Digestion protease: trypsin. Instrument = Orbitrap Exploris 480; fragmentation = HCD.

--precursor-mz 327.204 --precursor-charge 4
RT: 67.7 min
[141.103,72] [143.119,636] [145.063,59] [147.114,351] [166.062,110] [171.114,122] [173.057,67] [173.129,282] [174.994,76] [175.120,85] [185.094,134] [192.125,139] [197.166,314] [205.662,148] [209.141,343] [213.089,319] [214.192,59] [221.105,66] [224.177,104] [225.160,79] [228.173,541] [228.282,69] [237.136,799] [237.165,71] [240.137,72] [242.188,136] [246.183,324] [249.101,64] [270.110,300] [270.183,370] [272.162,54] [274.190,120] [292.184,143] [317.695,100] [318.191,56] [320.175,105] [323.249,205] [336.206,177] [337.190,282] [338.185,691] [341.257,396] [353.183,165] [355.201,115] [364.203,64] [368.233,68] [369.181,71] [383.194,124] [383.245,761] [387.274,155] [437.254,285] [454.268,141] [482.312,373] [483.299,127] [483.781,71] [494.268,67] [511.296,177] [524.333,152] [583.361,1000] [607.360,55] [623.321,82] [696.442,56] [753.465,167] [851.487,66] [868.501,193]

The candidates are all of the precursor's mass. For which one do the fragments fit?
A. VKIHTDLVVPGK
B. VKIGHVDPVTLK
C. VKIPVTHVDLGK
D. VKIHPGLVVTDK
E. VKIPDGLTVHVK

Which one? E, VKIPDGLTVHVK. A count of matched b and y ions gives 4 for A, 3 for B, 6 for C, 3 for D and 12 for E.

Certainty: 0.99
What each peak is: y1 (147.114), y3^2 (192.125), b2 (228.173), y2 (246.183), int PDG (270.110), int GLT (272.162), y5^2 (292.184), int TVH-H2O (320.175), b3-H2O (323.249), int VHV (336.206), int TVH (338.185), b3 (341.257), y7-H2O^2 (368.233), int IPDG (383.194), y3 (383.245), int TVHV (437.254), int KIPD (454.268), y4 (482.312), y5 (583.361), y6 (696.442), y7 (753.465), y8 (868.501)